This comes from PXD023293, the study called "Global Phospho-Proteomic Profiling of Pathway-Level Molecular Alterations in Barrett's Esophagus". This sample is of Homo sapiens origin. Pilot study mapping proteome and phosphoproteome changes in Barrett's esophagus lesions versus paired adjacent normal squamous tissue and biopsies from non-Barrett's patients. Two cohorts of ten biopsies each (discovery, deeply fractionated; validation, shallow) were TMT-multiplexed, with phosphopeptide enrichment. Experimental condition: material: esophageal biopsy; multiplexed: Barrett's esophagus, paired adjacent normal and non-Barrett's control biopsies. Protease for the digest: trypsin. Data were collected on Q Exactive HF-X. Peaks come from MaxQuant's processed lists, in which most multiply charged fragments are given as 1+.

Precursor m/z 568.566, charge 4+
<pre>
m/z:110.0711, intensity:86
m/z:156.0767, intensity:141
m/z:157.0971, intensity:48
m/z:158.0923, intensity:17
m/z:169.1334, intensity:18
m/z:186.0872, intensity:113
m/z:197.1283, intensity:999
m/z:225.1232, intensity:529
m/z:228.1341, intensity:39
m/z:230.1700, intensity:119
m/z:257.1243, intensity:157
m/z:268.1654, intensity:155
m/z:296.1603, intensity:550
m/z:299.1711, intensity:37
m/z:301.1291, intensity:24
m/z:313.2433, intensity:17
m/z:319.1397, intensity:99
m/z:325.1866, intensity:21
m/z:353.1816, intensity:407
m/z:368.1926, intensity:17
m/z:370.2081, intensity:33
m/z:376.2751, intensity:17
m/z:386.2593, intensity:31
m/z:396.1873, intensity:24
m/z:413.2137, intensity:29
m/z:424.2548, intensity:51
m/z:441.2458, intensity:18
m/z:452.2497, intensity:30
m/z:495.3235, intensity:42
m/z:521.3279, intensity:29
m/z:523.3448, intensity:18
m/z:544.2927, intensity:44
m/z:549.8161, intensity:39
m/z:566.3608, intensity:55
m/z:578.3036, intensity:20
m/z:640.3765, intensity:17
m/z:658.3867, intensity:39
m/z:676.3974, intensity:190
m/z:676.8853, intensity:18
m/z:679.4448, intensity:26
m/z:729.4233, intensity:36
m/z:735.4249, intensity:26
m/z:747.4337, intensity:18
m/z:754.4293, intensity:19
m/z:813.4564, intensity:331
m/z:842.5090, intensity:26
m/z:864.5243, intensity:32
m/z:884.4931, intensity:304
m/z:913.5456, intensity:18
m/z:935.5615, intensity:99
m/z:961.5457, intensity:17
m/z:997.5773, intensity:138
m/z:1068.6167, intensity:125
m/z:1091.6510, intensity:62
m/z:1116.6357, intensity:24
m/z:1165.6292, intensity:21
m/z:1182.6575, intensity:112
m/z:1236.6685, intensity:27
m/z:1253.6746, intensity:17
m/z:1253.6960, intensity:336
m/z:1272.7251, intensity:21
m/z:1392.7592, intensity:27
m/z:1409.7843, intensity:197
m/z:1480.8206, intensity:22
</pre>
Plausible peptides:
1. (+229.16)-NAEPLINLDVNNPDFK(+229.16) (confidence 90%)
Mods: a TMT 6/10/11-plex tag on the N-terminus and a TMT 6/10/11-plex tag on K16; Chemical formula: C96[13C]8H165N23[15N]2O31; Calculated mass: 2270.2312 Da; Cleavages seen: 5 of 15; Measured neutral mass: 2270.235 Da; Residues whose order the peaks leave open: N1-E3, P4-L5, I6-N12, P13-D14
Labelled peaks: 230.1700 tag ion, 376.2751 y(1), 523.3448 y(2), 544.2927 b(3), 735.4249 y(4), 754.4293 b(5)